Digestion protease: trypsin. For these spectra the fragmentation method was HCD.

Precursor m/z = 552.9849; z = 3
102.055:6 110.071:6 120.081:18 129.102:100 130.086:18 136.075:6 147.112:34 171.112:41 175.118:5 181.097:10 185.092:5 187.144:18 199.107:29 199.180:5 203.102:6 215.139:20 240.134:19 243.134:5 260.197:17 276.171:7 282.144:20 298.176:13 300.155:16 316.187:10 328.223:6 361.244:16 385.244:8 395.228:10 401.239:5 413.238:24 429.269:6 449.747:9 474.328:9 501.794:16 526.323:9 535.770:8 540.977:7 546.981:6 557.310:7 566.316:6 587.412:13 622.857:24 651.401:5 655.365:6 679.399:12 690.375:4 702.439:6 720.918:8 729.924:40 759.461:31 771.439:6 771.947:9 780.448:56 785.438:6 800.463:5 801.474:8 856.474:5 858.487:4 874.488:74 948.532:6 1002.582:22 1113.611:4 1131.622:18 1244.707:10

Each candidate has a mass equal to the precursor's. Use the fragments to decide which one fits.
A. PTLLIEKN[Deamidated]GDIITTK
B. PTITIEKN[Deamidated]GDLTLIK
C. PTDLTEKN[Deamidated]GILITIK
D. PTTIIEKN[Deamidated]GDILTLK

D, PTTIIEKN[Deamidated]GDILTLK.

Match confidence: 0.99
Assignments: 147.112 y1, 260.197 y2, 361.244 y3, 474.328 y4, 587.412 y5, 702.439 y6, 759.461 y7, 874.488 y8, 1002.582 y9, 501.794 y9++, 1131.622 y10, 566.316 y10++, 1244.707 y11, 622.857 y11++, 679.399 y12++, 729.924 y13++, 780.448 y14++, 199.107 b2, 300.155 b3, 413.238 b4, 526.323 b5, 655.365 b6, 449.747 b8++, 535.770 b10++, 129.102 y1-H2O, 130.086 y1-NH3, 856.474 y8-H2O, 1113.611 y10-H2O, 557.310 y10-H2O++, 720.918 y13-H2O++, 771.439 y14-H2O++, 181.097 b2-H2O, 282.144 b3-H2O, 395.228 b4-H2O, 690.375 b13-H2O++, 171.112 a2, 385.244 a4, 546.981 prec-H2O+++, 185.092 int(TT-H2O), 187.144 int(TI-CO), 203.102 int(TT), 215.139 int(TI), 243.134 int(IE), 298.176 int(TTI-H2O), 316.187 int(TTI), 328.223 int(TII), 429.269 int(TTII), 102.055 immonium E, 771.947 y14-H2O++ M+1